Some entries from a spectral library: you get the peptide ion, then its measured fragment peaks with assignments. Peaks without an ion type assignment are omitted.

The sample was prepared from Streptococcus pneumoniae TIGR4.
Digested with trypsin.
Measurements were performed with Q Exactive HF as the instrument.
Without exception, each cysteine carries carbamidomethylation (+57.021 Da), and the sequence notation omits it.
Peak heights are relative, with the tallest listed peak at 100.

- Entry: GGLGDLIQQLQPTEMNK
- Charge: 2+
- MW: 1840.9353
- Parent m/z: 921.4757
129.102,12 y1-H2O+
147.112,9 y1+
171.112,9 internal GL
226.118,7 internal QP
228.136,12 b3+
242.150,9 internal IQ
261.158,21 y2+
286.141,20 internal LGD
310.138,9 internal PTE-H2O
328.151,16 internal PTE
343.161,9 internal GLGD
382.172,22 b5-H2O+
392.198,17 y3+
400.185,15 b5+
459.190,7 internal PTEM
485.271,20 a6+
495.255,10 b6-H2O+
513.271,15 b6+
521.238,12 y4+
626.345,8 b7+
701.315,8 y6-H2O+
702.319,16 y6-NH3+
719.339,100 y6+
829.388,8 y7-H2O+
830.377,28 y7-NH3+
847.394,7 y7+
1071.501,12 y9-NH3+
1088.526,7 y9+
1198.590,8 y10-H2O+
1199.595,15 y10-NH3+
1216.600,12 y10+
1329.657,9 y11+
Confidence: firm